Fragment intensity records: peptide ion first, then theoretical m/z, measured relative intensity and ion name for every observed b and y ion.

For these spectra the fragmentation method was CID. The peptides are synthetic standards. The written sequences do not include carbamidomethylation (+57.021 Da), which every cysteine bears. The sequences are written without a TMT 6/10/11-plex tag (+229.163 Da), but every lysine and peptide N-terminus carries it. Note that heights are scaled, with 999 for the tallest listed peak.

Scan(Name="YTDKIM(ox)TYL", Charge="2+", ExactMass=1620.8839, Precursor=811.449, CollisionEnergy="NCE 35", mz=np.array([393.23,483.79,494.28,540.33,564.81,609.31,613.85,615.34,656.33,664.37,745.90,966.57,1013.59,1079.65,1128.62,1226.69,1229.66,1327.73]), rel=np.array([90,140,50,330,10,999,320,10,60,310,909,50,509,110,30,20,110,10]), label=["b1","b4 2+","b2","b5 2+","y7 2+","b3","b6 2+","y8 2+","y5","b7 2+","b8 2+","b4","y6","b5","y7","b6","y8","b7"])

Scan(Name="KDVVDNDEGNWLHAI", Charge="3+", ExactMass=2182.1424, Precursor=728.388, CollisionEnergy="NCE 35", mz=np.array([340.20,351.73,401.27,450.80,453.28,508.31,565.33,584.77,587.43,622.85,639.36,642.29,687.37,691.82,702.46,715.88,772.90,798.87,801.52,810.43,865.94,900.59,922.48,939.47,991.01,1015.62,1168.54,1244.69,1283.57,1481.70]), rel=np.array([92,122,41,31,20,285,31,20,20,336,20,31,153,41,41,31,642,10,31,31,826,31,999,41,20,51,51,10,10,10]), label=["y3","b2 2+","b3 2+","b4 2+","y4","b5 2+","b6 2+","y10 2+","b1","b7 2+","y5","y11 2+","b8 2+","y12 2+","b2","b9 2+","b10 2+","y14 2+","b3","y7","b11 2+","b4","b12 2+","y8","b13 2+","b5","y10","b7","y11","y13"])

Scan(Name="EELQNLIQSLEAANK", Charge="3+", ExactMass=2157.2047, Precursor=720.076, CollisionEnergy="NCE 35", mz=np.array([376.28,488.26,490.32,545.31,561.36,601.34,632.39,729.40,761.44,835.99,843.44,874.52,956.53,961.55,1069.61,1089.61,1197.67,1284.70,1397.78]), rel=np.array([293,17,999,69,671,52,413,52,465,671,86,52,258,52,396,34,172,52,34]), label=["y1","b2","y2","y8 2+","y3","b3","y4","b4","y5","y13 2+","b5","y6","b6","y7","b7","y8","b8","b9","b10"])

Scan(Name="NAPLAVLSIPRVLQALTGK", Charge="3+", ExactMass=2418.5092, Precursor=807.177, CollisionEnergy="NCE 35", mz=np.array([344.21,376.28,415.25,433.30,512.30,534.34,607.89,625.39,647.43,656.42,681.43,696.42,712.96,718.47,756.48,787.50,795.49,813.02,846.52,851.53,862.55,887.05,898.07,908.58,943.59,954.61,959.61,994.12,995.61,1003.14,1022.63,1038.66,1058.68,1108.69,1311.83]), rel=np.array([140,30,180,70,20,90,10,50,60,130,60,100,50,80,90,20,90,60,30,50,50,30,60,50,70,40,40,80,70,999,30,120,40,40,30]), label=["b1","y1","b2","y2","b3","y3","y9 2+","b4","y4","y10 2+","b11 2+","b5","y11 2+","y5","y12 2+","b13 2+","b6","y13 2+","y6","b14 2+","y14 2+","b15 2+","y15 2+","b7","b16 2+","y16 2+","y7","b17 2+","b8","y17 2+","b18 2+","y18 2+","y8","b9","y10"])

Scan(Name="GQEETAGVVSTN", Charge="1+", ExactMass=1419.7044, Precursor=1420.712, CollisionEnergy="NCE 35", mz=np.array([415.25,544.29,673.34,774.38,845.42,902.44,1001.51,1100.58,1187.61,1288.66]), rel=np.array([20,120,220,230,340,619,999,849,200,70]), label=["b2","b3","b4","b5","b6","b7","b8","b9","b10","b11"])

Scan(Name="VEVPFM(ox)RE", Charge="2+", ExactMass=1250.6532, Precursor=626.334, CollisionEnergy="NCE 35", mz=np.array([329.24,458.28,552.81,557.35,695.32,794.39,923.43]), rel=np.array([250,999,749,999,500,500,500]), label=["b1","b2","b7 2+","b3","y5","y6","y7"])

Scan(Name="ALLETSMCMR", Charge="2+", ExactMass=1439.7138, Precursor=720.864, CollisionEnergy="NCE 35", mz=np.array([301.21,306.16,414.29,457.68,466.19,527.38,597.23,656.42,684.26,757.47,785.31,844.50,914.35,975.54,1027.44,1135.57,1140.52,1266.61]), rel=np.array([571,48,761,95,95,666,190,999,333,285,856,285,619,285,761,333,904,333]), label=["b1","y2","b2","y7 2+","y3","b3","y4","b4","y5","b5","y6","b6","y7","b7","y8","b8","y9","b9"])

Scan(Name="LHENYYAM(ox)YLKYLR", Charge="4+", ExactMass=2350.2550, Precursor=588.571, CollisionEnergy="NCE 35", mz=np.array([175.12,226.14,240.66,288.20,305.18,343.25,362.20,404.77,434.92,443.73,451.27,461.31,480.31,489.27,525.27,542.84,560.78,609.36,616.36,624.66,634.30,651.88,670.34,688.69,715.83,723.40,726.39,733.41,814.94,871.96,886.46,936.48]), rel=np.array([12,73,73,24,158,85,475,49,61,317,37,97,317,49,85,256,97,73,268,37,134,999,12,24,24,73,24,914,378,231,61,37]), label=["y1","y3 2+","b2 2+","y2","b3 2+","b1","b4 2+","y4 2+","y8 3+","b5 2+","y3","y5 2+","b2","y9 3+","b6 2+","y6 2+","b7 2+","b3","y7 2+","y12 3+","b8 2+","y8 2+","y13 3+","b12 3+","b9 2+","b4","b13 3+","y9 2+","y10 2+","y11 2+","b5","y12 2+"])

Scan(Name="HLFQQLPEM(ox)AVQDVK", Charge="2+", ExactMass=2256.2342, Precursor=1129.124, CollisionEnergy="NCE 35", mz=np.array([367.23,376.28,475.34,480.31,590.37,627.38,718.43,720.88,755.44,770.41,817.50,883.50,888.54,889.47,891.96,996.58,1035.57,1093.64,1222.68,1261.67,1369.71,1374.75,1440.75,1502.81,1539.82,1630.87,1667.88,1777.94,1782.90,1881.97,1891.02]), rel=np.array([80,100,390,130,80,140,110,10,220,20,70,450,90,30,20,999,50,30,90,539,30,140,30,50,60,30,40,70,200,60,50]), label=["b1","y1","y2","b2","y3","b3","y4","b10 2+","b4","b11 2+","y5","b5","y6","y13 2+","b13 2+","b6","y7","b7","b8","y9","b9","y10","b10","y11","b11","y12","b12","y13","b13","b14","y14"])